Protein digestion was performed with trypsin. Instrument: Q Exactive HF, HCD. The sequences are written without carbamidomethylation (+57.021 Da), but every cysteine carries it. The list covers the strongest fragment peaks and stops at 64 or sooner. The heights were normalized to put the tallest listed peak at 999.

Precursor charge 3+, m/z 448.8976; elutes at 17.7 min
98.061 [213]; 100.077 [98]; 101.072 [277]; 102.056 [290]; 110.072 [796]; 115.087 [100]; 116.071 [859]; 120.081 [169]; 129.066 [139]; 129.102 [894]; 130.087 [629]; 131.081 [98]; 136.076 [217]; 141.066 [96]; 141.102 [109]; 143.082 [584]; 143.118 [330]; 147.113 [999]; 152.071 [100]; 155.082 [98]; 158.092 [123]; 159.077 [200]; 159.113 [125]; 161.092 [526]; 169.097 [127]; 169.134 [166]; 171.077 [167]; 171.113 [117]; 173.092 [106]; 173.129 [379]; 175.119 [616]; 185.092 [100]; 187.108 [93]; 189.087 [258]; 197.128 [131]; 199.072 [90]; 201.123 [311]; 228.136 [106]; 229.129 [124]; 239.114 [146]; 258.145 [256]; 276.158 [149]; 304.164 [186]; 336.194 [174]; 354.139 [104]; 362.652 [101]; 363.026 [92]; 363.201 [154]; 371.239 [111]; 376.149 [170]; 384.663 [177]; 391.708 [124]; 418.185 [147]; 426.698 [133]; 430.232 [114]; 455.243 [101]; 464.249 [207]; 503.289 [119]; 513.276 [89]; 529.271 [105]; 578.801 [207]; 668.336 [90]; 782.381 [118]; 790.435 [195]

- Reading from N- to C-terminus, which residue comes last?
  K, that is, lysine.

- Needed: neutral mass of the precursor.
  1343.671 Da, i.e. (m/z − 1.00728) × 3.

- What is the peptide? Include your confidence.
  STGATHSTVQVEK - near certain, 99%

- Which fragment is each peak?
  m/z 101.072: immonium Q
m/z 102.056: immonium E
m/z 110.072: immonium H
m/z 129.102: y1-H2O
m/z 130.087: y1-NH3
m/z 147.113: y1
m/z 161.092: a2
m/z 171.077: b2-H2O
m/z 189.087: b2
m/z 258.145: y2-H2O
m/z 276.158: y2
m/z 455.243: y8-H2O²⁺
m/z 464.249: y8²⁺
m/z 503.289: y4
m/z 578.801: y11²⁺
m/z 790.435: y7